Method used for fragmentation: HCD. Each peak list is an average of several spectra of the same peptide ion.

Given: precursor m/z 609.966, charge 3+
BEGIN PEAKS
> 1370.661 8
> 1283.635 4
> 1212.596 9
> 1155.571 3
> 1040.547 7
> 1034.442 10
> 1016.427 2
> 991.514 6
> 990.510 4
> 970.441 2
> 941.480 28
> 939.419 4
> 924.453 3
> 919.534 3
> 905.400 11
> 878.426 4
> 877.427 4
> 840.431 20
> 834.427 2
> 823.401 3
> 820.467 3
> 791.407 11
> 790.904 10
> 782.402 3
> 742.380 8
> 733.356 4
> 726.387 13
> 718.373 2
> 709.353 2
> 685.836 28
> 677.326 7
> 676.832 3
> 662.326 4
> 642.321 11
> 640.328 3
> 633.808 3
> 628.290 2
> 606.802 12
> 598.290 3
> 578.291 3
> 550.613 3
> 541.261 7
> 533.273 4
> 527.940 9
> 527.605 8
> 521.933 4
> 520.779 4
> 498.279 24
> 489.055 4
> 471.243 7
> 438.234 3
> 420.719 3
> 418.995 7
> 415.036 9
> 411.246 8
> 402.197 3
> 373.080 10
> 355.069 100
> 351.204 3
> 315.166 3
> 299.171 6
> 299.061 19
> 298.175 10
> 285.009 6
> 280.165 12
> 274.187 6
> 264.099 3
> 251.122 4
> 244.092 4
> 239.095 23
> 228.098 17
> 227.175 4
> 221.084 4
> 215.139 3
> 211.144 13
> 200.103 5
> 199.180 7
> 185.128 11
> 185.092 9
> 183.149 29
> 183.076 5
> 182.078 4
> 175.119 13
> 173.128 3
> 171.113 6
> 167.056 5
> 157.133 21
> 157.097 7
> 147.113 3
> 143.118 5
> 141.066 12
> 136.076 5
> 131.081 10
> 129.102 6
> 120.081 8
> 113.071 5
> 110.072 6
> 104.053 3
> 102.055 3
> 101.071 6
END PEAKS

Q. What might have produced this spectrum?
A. GASP[Dioxidation]LSAGDVTNDLSHVR - 0.99

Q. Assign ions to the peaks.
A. a2 at 101.071, imm. H at 110.072, y1 at 175.119, internal AGD at 244.092, y2 at 274.187, internal VTN at 315.166, y3 at 411.246, y7^2+ at 420.719, y8^2+ at 471.243, y4 at 498.279, y9^2+ at 520.779, y10^2+ at 578.291, y11^2+ at 606.802, y12-NH3^2+ at 633.808, y12^2+ at 642.321, y13-H2O^2+ at 676.832, y13-NH3^2+ at 677.326, y13^2+ at 685.836, y6 at 726.387, y14^2+ at 742.380, y7-NH3 at 823.401, y7 at 840.431, y17-NH3^2+ at 877.427, y8-NH3 at 924.453, y8 at 941.480, b11-H2O at 970.441, y9 at 1040.547, y10 at 1155.571, y11 at 1212.596, y12 at 1283.635, y13 at 1370.661

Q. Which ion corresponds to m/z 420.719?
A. m/z 420.719 represents y7^2+, namely the last 7 residues (NDLSHVR), charge 2+.